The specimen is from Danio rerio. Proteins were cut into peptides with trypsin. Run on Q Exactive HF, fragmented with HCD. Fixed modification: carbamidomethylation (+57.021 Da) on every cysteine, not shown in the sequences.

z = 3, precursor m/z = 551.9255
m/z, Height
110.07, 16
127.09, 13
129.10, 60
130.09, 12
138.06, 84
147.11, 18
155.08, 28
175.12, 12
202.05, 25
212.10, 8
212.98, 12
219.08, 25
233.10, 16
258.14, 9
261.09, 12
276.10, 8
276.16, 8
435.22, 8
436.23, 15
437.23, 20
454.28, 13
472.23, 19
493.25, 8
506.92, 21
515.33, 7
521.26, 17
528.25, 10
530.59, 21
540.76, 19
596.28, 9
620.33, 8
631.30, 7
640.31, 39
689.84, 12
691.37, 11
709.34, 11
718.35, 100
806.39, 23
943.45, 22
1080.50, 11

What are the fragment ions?
Imm-H at 110.07, y1-H2O at 129.10, y1-NH3 at 130.09, y1 at 147.11, b2-CH4SO at 155.08, b3-CH4SO at 212.10, b2 at 219.08, y2-H2O at 258.14, b3 at 276.10, y2 at 276.16, internal VAQH at 436.23, y9++ at 472.23, y5 at 521.26, y15+++ at 528.25, prec-CH4SO+++ at 530.59, y10++ at 540.76, y11-NH3++ at 596.28, y6 at 620.33, y12-H2O++ at 631.30, y12++ at 640.31, y13++ at 689.84, y7 at 691.37, y14-H2O++ at 709.34, y14++ at 718.35, y8 at 806.39, y9 at 943.45, y10 at 1080.50

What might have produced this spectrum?
AM(+15.99)GVAQHHDAVSGTEK, 0.99